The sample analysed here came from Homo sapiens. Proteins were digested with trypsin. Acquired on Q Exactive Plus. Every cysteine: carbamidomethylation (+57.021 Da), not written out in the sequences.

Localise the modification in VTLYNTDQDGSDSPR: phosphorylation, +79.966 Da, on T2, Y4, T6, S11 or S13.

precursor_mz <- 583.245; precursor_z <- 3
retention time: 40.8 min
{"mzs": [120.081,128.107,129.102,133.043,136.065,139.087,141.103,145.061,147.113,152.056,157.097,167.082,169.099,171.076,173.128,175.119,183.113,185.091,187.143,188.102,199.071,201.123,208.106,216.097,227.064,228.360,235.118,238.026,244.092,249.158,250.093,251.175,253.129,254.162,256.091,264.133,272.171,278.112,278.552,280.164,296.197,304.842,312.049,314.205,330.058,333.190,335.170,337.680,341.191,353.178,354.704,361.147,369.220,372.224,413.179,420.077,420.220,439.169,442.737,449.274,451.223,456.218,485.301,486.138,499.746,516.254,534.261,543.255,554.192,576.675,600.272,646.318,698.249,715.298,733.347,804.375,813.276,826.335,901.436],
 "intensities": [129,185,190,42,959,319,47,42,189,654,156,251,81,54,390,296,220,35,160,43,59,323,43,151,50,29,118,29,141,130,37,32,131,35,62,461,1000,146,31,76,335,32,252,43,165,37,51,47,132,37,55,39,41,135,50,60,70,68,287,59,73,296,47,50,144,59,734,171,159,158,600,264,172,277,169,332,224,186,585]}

The site that agrees with y3 at 439.169 and y4 at 554.192 is S13 and not S11. The fragment evidence, y4 at 554.192, y6 at 698.249 and y7 at 813.276, agrees with S13 but not with T6. Fits S13, not Y4: y4 at 554.192, y6 at 698.249 and y7 at 813.276. Modified at S13: VTLYNTDQDGSDS(ph)PR.

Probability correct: 0.99
Fragment matches:
272.171: y2
600.272: y6-98
173.128: a2
296.197: b3-18
201.123: b2
175.119: y1
456.218: y4-98
715.298: y7-98
813.276: y7
183.113: b2-18
698.249: y6
543.255: y5-98
554.192: y4
341.191: y3-98
439.169: y3
314.205: b3
254.162: y2-18